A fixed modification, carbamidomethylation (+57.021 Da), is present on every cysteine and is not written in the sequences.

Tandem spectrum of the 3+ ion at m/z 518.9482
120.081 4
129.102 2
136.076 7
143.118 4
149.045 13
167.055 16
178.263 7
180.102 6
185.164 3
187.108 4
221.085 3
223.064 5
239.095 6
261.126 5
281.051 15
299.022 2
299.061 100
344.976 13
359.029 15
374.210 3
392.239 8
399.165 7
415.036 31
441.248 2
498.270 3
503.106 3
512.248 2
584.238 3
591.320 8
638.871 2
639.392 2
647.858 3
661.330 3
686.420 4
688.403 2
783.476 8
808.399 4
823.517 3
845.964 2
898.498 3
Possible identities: {"IM[Oxidation]LPWDPSGKIGPK": "strong"}
Mods: oxidation on M2; Calculated monoisotopic mass: 1553.8276 Da; Matched intensity: 13%; Bonds covered: 5 of 13; Protein: Small ribosomal subunit protein uS3 (Rps3, P62908); Location: 188-201; Measured neutral mass: 1553.823 Da
Marked peaks:
ion	m/z
y1-H2O	129.102
b2	261.126
b3	374.210
y8++	392.239
y11++	591.320
y12++	647.858
y7	686.420
y8	783.476
y9	898.498

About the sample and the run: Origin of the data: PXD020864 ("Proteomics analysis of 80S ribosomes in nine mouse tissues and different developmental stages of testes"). Origin (species): Mus musculus. The sample: material: liver; time: adult; extract: 80S ribosome (monosome) proteins. Peptides were generated by digestion with trypsin. Which instrument and fragmentation? Orbitrap Fusion Lumos and HCD.